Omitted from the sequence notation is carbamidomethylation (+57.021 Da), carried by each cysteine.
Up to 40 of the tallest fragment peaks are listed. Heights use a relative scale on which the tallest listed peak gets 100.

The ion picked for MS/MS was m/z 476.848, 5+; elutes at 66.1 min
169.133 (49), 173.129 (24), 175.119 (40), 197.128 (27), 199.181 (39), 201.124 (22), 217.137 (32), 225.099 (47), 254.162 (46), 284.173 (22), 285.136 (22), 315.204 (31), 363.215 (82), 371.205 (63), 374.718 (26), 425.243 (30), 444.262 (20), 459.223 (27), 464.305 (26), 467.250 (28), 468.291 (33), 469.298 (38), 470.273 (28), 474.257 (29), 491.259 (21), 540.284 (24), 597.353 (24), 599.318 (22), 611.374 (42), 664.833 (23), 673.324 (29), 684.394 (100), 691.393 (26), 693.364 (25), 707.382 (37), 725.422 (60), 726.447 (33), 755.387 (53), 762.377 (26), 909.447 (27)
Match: RPPLFHTWPTTHFYEVSHK (0.99)
Mods: none | Chemical formula: C114H158N30O27 | Theoretical neutral mass: 2379.1913 Da | Explained intensity: 29% | Cleavages seen: 11 of 18 | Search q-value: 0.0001 | Organism: Homo sapiens | Stretches of unproven order: R1-P2, P3-L4, W8-H12, H18-K19
Annotated peaks: 254.162: b2, 284.173: y2, 371.205: y3, 374.718: b6^2, 425.243: b7^2, 464.305: b4, 470.273: y4, 491.259: b12^3, 540.284: b13^3, 599.318: y5, 611.374: b5, 762.377: y6, 909.447: y7

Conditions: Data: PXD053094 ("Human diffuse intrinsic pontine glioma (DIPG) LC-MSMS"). Organism(s): Homo sapiens. Recorded for this sample: material: anti-Flag immunoprecipitate from whole-cell lysate; extract: Flag affinity pull-down, SDS-PAGE gel bands. Proteolysis: trypsin. Spectra were recorded on Q Exactive HF using HCD fragmentation.